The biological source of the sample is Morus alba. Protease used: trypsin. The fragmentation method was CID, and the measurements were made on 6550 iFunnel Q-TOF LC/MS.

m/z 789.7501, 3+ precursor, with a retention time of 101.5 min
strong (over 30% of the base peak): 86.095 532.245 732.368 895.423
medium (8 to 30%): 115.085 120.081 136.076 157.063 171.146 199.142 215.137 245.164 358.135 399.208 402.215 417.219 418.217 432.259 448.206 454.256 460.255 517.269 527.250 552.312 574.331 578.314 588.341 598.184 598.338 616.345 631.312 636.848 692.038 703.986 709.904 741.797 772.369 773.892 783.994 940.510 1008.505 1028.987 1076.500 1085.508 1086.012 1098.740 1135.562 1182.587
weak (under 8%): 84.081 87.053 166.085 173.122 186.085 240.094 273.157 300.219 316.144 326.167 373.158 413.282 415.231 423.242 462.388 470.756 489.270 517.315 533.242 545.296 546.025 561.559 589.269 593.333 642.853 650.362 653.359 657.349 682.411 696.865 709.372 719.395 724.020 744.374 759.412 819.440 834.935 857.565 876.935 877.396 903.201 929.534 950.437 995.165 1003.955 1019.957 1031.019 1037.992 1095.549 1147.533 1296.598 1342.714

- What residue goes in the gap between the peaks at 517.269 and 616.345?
  The spacing of 99.076 matches valine (V), whose residue mass is 99.068.

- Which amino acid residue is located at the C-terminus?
  That is arginine (R).

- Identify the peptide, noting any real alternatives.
  AAFGLGVGATILNSSLYTVDGGQR
Estimated confidence: 0.99
Could also be: none

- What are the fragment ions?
  86.095 imm(L/I)
732.368 y7
895.423 y8
532.245 y5
417.219 y4
136.076 imm(Y)
616.345 b7
631.312 y6
115.085 a2
120.081 imm(F)
432.259 a5
517.269 b6
940.510 b11-H2O
460.255 b5
358.135 internal-DGGQ
1008.505 y9
399.208 y4-H2O
598.338 b7-H2O
1182.587 y11
1095.549 y10
1296.598 y12
1342.714 b15-NH3
1031.019 y21-NH3++

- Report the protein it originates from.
  Prohibitin (L484_017655, W9S8G3, Morus notabilis), residues 17 to 40.

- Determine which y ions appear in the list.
  y4, y5, y6, y7, y8, y9, y10, y11 and y12.